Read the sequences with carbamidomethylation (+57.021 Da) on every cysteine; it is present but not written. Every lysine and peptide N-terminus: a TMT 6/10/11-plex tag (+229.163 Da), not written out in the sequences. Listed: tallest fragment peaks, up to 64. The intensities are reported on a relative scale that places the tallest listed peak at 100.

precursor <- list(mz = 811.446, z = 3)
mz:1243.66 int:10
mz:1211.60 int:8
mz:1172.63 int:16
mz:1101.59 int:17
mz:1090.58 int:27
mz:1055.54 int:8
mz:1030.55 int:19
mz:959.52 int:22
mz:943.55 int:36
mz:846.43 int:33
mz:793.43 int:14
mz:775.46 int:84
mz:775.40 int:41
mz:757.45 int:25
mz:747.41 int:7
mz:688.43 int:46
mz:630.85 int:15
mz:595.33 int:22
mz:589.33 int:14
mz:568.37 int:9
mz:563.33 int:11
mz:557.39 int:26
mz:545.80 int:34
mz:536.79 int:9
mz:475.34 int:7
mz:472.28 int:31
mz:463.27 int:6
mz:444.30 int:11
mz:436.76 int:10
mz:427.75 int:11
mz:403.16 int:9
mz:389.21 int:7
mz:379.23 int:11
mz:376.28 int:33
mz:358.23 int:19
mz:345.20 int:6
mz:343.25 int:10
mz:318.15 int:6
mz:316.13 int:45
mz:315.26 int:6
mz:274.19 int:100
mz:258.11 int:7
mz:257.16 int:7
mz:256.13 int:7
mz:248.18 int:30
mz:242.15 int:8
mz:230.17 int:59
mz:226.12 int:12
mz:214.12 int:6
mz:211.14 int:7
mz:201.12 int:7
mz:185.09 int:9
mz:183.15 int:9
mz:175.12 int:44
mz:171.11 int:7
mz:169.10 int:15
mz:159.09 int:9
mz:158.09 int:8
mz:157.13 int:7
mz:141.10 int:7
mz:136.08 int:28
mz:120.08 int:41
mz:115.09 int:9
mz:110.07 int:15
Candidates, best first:
1) TLLMSPAM[+15.9949]VAAAAIAGEVTDVR	0.99
Explained intensity: 63%
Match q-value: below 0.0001
Fragment assignments: 274.19: y2; 775.46: b5; 230.17: intact tag; 688.43: b4; 316.13: MSP internal; 175.12: y1; 775.40: y7; 943.55: b7; 846.43: y8; 1090.58: b8; 557.39: b3; 757.45: b5-H2O; 959.52: y9; 1030.55: y10; 1101.59: y11; 1172.63: y12; 169.10: PA internal; 589.33: y5; 444.30: b2; 1243.66: y13; 185.09: SP internal; 403.16: SPAM[+15.9949] internal; 158.09: y1-NH3; 242.15: VAA internal; 258.11: AGE internal; 389.21: y3; 171.11: VA internal; 201.12: VT internal; 141.10: PA-CO internal; 257.16: y2-NH3; 256.13: SPA internal; 214.12: AAA internal; 318.15: AM[+15.9949]V internal

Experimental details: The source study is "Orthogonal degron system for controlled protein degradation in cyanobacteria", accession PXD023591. This one is from Synechococcus elongatus PCC 7942 = FACHB-805. Sample details: strain: PCC 7942; method: TMT labelling, nanoLC-MS/MS Q Exactive HF-X, HCD DDA; mixed conditions: uninduced, 2 h induced, 4 h induced degron system (3 replicates each). enzyme=trypsin.